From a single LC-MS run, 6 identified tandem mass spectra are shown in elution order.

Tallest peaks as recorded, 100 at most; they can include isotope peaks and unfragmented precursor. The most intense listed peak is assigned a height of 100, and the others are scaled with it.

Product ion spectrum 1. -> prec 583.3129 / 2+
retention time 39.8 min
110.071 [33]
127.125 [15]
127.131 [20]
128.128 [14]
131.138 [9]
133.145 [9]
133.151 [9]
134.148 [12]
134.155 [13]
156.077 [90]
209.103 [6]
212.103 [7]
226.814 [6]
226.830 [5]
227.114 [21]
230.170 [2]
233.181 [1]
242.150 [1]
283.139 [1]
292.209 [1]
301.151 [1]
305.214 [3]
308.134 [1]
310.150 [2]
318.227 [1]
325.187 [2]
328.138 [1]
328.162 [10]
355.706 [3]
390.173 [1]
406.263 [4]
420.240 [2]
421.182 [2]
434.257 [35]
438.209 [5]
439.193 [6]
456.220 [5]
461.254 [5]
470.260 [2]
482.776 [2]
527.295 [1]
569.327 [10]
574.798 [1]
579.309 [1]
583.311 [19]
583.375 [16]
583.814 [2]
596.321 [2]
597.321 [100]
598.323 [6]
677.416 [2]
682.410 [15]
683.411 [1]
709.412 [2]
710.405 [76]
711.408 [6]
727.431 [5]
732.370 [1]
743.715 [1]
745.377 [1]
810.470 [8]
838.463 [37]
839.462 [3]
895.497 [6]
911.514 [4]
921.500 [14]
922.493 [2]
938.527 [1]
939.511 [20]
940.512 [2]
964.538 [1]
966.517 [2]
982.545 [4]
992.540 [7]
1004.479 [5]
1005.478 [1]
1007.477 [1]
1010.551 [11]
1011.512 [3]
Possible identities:
1. (+304.21)-EYIQTAH (0.99)
Modified residues: a TMTpro tag on the N-terminus | Formula: C46[13C]7H81N11[15N]2O16 | Bond coverage: 6 of 6 | Neutral mass: 1164.611 Da
Peak identities: 156.077 is y1; 227.114 is y2; 328.162 is y3; 456.220 is y4; 732.370 is y6; 434.257 is b1; 597.321 is b2; 710.405 is b3; 838.463 is b4; 939.511 is b5; 1010.551 is b6; 209.103 is y2-H2O; 310.150 is y3-H2O; 438.209 is y4-H2O; 439.193 is y4-NH3; 579.309 is b2-H2O; 921.500 is b5-H2O; 992.540 is b6-H2O; 406.263 is a1; 569.327 is a2; 682.410 is a3; 810.470 is a4; 911.514 is a5; 574.798 is prec-NH3++; 583.311 is prec++; 242.150 is int IQ; 283.139 is int QTA-H2O; 301.151 is int QTA; 110.071 is immonium H; 305.214 is intact tag; 127.125 is reporter; 127.131 is reporter; 128.128 is reporter; 131.138 is reporter; 133.145 is reporter; 133.151 is reporter; 134.148 is reporter; 134.155 is reporter; 583.814 is prec++ iso1; 598.323 is b2 iso1; 683.411 is a3 iso1; 711.408 is b3 iso1; 839.462 is b4 iso1; 940.512 is b5 iso1

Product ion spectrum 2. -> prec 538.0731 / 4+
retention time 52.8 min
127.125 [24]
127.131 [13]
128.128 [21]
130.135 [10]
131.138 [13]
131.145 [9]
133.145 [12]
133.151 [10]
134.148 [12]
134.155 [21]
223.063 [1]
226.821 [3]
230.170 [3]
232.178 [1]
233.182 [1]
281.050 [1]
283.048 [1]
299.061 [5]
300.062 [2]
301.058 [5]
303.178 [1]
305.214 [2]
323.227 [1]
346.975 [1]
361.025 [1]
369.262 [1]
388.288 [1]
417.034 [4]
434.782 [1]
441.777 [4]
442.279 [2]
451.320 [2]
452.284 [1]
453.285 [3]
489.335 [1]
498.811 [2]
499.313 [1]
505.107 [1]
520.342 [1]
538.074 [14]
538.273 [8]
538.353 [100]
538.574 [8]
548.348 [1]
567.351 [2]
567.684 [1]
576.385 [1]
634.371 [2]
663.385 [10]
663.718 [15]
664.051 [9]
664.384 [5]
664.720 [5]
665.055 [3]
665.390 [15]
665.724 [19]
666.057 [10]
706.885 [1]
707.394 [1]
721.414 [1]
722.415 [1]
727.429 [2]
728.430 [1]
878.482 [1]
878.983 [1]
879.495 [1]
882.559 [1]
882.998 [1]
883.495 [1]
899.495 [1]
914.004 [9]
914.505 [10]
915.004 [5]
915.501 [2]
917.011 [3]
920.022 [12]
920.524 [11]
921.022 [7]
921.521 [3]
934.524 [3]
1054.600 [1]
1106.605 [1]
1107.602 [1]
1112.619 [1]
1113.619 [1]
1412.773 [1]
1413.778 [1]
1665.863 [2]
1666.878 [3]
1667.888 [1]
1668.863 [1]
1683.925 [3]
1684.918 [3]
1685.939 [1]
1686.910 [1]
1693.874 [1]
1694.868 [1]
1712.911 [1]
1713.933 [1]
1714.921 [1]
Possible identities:
1. (+304.21)-K(+304.21)MQVGDK(+304.21)FAGR (0.90)
Modified residues: a TMTpro tag on the N-terminus, a TMTpro tag on K1 and a TMTpro tag on K7 | Formula: C77[13C]21H164N20[15N]6O24S | Bond coverage: 7 of 10 | Neutral mass: 2148.263 Da
Peak identities: 303.178 is y3; 882.559 is y5; 441.777 is y5++; 1054.600 is y7; 1412.773 is y10; 706.885 is y10++; 369.262 is b1++; 434.782 is b2++; 498.811 is b3++; 548.348 is b4++; 634.371 is b6++; 567.351 is b7+++; 538.074 is prec++++; 305.214 is intact tag; 127.125 is reporter; 127.131 is reporter; 128.128 is reporter; 130.135 is reporter; 131.138 is reporter; 131.145 is reporter; 133.145 is reporter; 133.151 is reporter; 134.148 is reporter; 134.155 is reporter; 442.279 is y5++ iso1; 499.313 is b3++ iso1; 567.684 is b7+++ iso1; 1413.778 is y10 iso1

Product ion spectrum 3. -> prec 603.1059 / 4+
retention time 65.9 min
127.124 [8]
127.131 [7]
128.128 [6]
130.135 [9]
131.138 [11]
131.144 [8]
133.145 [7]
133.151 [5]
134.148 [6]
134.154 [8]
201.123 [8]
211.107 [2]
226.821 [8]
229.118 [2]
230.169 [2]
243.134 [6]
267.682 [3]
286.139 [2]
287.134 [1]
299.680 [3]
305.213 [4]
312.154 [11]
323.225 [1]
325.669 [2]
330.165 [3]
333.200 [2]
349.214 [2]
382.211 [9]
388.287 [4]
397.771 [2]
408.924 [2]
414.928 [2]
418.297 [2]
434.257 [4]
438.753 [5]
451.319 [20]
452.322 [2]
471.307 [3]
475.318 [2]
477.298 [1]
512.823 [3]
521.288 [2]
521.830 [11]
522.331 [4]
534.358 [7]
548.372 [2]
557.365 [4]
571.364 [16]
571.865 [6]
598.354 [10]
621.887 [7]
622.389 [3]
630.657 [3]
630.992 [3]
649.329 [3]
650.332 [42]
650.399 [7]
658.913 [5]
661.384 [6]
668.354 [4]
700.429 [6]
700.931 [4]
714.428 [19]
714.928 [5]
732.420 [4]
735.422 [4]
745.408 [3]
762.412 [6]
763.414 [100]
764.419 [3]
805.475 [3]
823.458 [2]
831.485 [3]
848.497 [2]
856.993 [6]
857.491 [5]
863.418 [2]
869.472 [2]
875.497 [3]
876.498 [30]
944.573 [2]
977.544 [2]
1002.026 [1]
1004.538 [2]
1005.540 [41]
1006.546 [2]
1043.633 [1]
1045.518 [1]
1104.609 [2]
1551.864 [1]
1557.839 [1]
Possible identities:
1. (+304.21)-GK(+304.21)FTVTGQLGDVM(+15.99)K(+304.21) (0.99)
Modified residues: a TMTpro tag on the N-terminus, a TMTpro tag on K2, oxidation on M13 and a TMTpro tag on K14 | Formula: C89[13C]21H184N20[15N]6O30S | Bond coverage: 11 of 13 | Neutral mass: 2408.394 Da
Peak identities: 451.319 is y1; 598.354 is y2; 299.680 is y2++; 349.214 is y3++; 869.472 is y5; 397.771 is b2++; 471.307 is b3++; 521.830 is b4++; 571.364 is b5++; 621.887 is b6++; 650.399 is b7++; 714.428 is b8++; 856.993 is b11++; 534.358 is y2-CH4SO; 267.682 is y2-CH4SO++; 805.475 is y5-CH4SO; 1551.864 is y12-CH4SO; 512.823 is b4-H2O++; 286.139 is int LGD; 287.134 is int TGQ; 305.213 is intact tag; 127.124 is reporter; 127.131 is reporter; 128.128 is reporter; 130.135 is reporter; 131.138 is reporter; 131.144 is reporter; 133.145 is reporter; 133.151 is reporter; 134.148 is reporter; 134.154 is reporter; 452.322 is y1 iso1; 522.331 is b4++ iso1; 571.865 is b5++ iso1; 622.389 is b6++ iso1; 714.928 is b8++ iso1; 857.491 is b11++ iso1

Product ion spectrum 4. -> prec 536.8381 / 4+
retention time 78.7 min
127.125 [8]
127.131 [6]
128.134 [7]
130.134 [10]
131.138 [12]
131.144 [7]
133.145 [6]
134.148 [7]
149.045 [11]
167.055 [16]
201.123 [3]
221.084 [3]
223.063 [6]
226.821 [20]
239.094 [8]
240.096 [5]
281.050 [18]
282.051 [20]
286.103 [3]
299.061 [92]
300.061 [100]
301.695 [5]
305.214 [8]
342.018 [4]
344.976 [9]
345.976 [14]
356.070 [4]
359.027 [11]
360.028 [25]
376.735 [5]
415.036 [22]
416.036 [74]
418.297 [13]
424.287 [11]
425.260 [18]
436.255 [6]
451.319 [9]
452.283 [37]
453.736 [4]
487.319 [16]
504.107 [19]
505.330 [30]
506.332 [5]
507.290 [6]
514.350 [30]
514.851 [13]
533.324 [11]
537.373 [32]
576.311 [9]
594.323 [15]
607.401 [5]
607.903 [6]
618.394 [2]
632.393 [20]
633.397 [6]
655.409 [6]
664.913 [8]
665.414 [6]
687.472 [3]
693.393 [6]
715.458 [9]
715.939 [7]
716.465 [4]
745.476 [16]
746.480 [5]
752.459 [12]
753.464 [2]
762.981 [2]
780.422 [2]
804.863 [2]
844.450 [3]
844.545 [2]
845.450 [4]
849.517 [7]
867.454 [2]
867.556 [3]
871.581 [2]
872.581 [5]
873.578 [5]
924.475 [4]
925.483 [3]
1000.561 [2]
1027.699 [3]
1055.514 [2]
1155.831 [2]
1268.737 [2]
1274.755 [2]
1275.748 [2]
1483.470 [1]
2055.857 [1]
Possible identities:
1. (+304.21)-LSPLTDSVPK(+304.21)PLLR (0.90)
Modified residues: a TMTpro tag on the N-terminus and a TMTpro tag on K10 | Formula: C86[13C]14H172N20[15N]4O26 | Bond coverage: 5 of 13 | Neutral mass: 2143.323 Da
Peak identities: 1027.699 is y6; 514.350 is y6++; 607.401 is y8++; 664.913 is y9++; 418.297 is b1; 505.330 is b2; 762.981 is y11-H2O++; 487.319 is b2-H2O; 1000.561 is b7-H2O; 305.214 is intact tag; 127.125 is reporter; 127.131 is reporter; 128.134 is reporter; 130.134 is reporter; 131.138 is reporter; 131.144 is reporter; 133.145 is reporter; 134.148 is reporter; 506.332 is b2 iso1; 514.851 is y6++ iso1; 607.903 is y8++ iso1; 665.414 is y9++ iso1
Probably co-isolated: (+304.21)-MASVSSGMQLPPGFK(+304.21) (4+), giving 451.319 is y1; 507.290 is b2; 594.323 is b3; 655.409 is y3; 693.393 is b4; 752.459 is y4; 780.422 is b5; 849.517 is y5; 867.454 is b6; 924.475 is b7; 1055.514 is b8

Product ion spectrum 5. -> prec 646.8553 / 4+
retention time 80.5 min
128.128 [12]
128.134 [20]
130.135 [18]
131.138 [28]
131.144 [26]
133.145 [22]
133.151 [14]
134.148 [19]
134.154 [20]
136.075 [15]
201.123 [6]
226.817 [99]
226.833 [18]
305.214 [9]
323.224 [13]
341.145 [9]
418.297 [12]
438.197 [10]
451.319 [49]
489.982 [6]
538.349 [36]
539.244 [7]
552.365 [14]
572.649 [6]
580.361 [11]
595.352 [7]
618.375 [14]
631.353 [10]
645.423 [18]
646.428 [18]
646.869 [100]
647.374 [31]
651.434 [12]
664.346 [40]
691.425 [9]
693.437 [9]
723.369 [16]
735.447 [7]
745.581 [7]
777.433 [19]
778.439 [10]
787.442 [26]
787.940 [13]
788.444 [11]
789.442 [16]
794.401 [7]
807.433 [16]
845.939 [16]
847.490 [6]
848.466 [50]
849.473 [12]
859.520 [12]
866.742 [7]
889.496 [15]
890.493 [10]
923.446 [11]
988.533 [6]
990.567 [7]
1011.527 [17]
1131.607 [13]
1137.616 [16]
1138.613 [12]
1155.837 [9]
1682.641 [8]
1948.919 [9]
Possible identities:
1. (+304.21)-TEELAYPPQDTLAAELSK(+304.21) (0.90)
Modified residues: a TMTpro tag on the N-terminus and a TMTpro tag on K18 | Formula: C103[13C]14H188N22[15N]4O38 | Bond coverage: 7 of 17 | Neutral mass: 2583.392 Da
Peak identities: 451.319 is y1; 538.349 is y2; 651.434 is y3; 787.442 is y12++; 664.346 is b3; 777.433 is b4; 848.466 is b5; 1011.527 is b6; 341.145 is int PQD; 438.197 is int PPQD; 539.244 is int PPQDT; 136.075 is immonium Y; 305.214 is intact tag; 128.128 is reporter; 128.134 is reporter; 130.135 is reporter; 131.138 is reporter; 131.144 is reporter; 133.145 is reporter; 133.151 is reporter; 134.148 is reporter; 134.154 is reporter; 778.439 is b4 iso1; 787.940 is y12++ iso1; 788.444 is y12++ iso2; 849.473 is b5 iso1

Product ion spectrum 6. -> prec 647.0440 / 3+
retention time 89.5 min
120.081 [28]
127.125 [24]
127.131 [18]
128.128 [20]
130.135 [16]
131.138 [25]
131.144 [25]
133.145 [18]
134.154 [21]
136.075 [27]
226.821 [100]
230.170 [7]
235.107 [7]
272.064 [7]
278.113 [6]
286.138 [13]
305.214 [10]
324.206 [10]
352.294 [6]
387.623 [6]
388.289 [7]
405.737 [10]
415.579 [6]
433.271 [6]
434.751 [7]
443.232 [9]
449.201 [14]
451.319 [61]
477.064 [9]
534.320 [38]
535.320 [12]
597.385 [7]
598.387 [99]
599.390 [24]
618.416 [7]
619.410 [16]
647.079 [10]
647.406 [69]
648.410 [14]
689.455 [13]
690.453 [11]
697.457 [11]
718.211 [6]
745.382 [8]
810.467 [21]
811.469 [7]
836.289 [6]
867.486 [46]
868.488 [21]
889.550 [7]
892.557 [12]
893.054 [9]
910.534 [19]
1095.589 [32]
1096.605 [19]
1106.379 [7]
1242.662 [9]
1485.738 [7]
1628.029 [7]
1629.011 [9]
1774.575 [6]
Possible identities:
1. (+304.21)-TQLYGLDFVFK(+304.21) (0.99)
Modified residues: a TMTpro tag on the N-terminus and a TMTpro tag on K11 | Formula: C81[13C]14H145N15[15N]4O23 | Bond coverage: 7 of 10 | Neutral mass: 1938.110 Da
Peak identities: 451.319 is y1; 598.387 is y2; 697.457 is y3; 534.320 is b2; 810.467 is b4; 867.486 is b5; 1095.589 is b7; 1242.662 is b8; 619.410 is a3; 286.138 is int GLD; 449.201 is int YGLD; 120.081 is immonium F; 136.075 is immonium Y; 305.214 is intact tag; 127.125 is reporter; 127.131 is reporter; 128.128 is reporter; 130.135 is reporter; 131.138 is reporter; 131.144 is reporter; 133.145 is reporter; 134.154 is reporter; 535.320 is b2 iso1; 599.390 is y2 iso1; 811.469 is b4 iso1; 868.488 is b5 iso1

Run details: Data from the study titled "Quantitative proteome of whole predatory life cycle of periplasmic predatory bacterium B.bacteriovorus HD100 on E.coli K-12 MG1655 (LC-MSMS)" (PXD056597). The sample under study is from Bdellovibrio bacteriovorus HD100. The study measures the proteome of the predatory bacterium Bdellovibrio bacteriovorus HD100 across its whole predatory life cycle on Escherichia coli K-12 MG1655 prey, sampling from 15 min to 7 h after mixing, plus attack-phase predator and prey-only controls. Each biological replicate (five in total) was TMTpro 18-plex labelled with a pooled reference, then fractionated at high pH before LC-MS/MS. Protein cleavage by trypsin. MS instrument: Orbitrap Fusion Lumos.